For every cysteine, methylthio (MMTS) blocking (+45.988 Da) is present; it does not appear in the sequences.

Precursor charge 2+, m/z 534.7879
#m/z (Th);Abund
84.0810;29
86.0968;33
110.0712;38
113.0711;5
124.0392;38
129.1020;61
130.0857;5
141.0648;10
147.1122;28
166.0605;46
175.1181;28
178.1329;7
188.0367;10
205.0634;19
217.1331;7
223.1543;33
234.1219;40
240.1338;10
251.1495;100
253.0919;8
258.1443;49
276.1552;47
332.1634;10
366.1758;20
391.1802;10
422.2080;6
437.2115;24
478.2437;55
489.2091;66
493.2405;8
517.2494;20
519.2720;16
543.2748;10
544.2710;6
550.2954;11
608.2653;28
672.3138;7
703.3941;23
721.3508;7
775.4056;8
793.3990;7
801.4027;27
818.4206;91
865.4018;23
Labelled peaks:
imm K-NH3: 84.08
imm L/I: 86.10
imm H: 110.07
y1-H2O: 129.10
y1-NH3: 130.09
y1: 147.11
a2: 223.15
b2: 251.15
internal HD: 253.09
y2-H2O: 258.14
y2: 276.16
b3: 366.18
y3: 391.18
b4: 437.21
y8++: 478.24
y4: 519.27
b5: 550.30
y6: 703.39
b7-H2O: 775.41
y7: 818.42
Proposed sequence: LHDALKDEK
Conf.: 0.99
Mods: none; Elemental formula: C46H77N13O16; Monoisotopic mass: 1067.5611 Da; Precursor error: +0.1 ppm; Bond coverage: 8 of 8; Source protein: H/ACA ribonucleoprotein complex subunit CBF5 (CBF5, P33322); Location: 129-137; Stretches of unproven order: none

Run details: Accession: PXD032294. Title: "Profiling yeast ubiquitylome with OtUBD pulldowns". The sample material stems from Saccharomyces cerevisiae. Experimental condition: material: whole cell lysate, affinity pulldown eluate; medium: YPD; time: mid-exponential phase. The enzyme used for digestion was trypsin. The experiment used Q Exactive as its mass spectrometer.